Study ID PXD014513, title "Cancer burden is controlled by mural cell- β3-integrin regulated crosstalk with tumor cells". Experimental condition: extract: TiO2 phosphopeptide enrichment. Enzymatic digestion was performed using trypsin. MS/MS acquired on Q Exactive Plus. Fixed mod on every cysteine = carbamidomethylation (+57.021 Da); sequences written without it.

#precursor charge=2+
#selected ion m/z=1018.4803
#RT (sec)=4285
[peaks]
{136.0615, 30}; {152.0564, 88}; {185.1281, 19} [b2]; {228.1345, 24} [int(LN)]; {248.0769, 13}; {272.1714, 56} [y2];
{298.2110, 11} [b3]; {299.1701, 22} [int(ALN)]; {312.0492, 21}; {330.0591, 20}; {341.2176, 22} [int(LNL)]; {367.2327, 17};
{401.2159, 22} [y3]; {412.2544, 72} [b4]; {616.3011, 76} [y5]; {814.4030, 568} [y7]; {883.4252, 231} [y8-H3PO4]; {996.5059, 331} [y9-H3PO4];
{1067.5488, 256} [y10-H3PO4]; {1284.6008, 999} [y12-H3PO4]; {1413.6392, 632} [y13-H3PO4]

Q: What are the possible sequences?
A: IALNLEGCALS(ph)PTSQEPR
Match probability: 99%